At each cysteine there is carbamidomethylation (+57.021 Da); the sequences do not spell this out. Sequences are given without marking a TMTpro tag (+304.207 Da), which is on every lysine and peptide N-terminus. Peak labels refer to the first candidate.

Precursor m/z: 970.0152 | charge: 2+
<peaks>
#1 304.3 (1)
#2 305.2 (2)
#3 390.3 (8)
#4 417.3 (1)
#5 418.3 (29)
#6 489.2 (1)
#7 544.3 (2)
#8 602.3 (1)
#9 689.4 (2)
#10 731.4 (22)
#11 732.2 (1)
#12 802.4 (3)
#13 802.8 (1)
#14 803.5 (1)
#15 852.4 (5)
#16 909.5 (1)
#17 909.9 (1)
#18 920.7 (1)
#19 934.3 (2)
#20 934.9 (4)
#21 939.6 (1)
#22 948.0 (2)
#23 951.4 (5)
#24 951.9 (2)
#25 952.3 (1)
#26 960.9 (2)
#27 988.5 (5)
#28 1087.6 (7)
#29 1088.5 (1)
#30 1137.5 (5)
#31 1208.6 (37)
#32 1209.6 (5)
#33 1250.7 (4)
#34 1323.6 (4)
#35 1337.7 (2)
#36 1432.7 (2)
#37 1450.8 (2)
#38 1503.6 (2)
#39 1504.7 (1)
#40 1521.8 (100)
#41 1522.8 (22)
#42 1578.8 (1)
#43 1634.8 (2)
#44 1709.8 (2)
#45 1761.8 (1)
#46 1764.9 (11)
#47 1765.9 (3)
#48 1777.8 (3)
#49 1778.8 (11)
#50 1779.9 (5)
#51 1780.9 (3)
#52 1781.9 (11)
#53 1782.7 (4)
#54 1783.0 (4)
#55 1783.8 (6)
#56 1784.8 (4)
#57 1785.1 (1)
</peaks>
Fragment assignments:
489.2: y4+
689.4: y6+
852.4: y7+
951.4: y8+
1137.5: y9+
1208.6: y10+
1323.6: y11+
1521.8: y13+
418.3: b1+
731.4: b4+
802.4: b5+
988.5: b6+
1087.6: b7+
1250.7: b8+
1337.7: b9+
1450.8: b10+
1764.9: b13+
1503.6: y13-H2O+
390.3: a1+
1088.5: b7+ iso1
1209.6: y10+ iso1
1522.8: y13+ iso1
1765.9: b13+ iso1
Likeliest peptide: LPTDAWVYSLQADR
Match confidence: secure
Mods: only the fixed ones
Theoretical neutral mass: 1938.0172 Da
Matched intensity: 76%
Bonds covered: 10 of 13
Protein: Serine/threonine-protein kinase AfsK (KY5_3525c, A0A291QAN7)
Position in protein: 492-505
Organism: Streptomyces formicae
Measured neutral mass: 1938.016 Da

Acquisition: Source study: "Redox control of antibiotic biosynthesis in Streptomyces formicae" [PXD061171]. This one is from Streptomyces formicae. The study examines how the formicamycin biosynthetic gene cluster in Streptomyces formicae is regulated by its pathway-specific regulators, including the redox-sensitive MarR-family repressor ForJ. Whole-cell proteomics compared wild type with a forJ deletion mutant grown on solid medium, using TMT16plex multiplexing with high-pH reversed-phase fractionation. The sample: material: whole-cell biomass; medium: SFM agar; time: 5 days growth. Digested with trypsin. Recorded with CID fragmentation (instrument: Orbitrap Eclipse). Expect fragment mass errors of up to 0.5 m/z.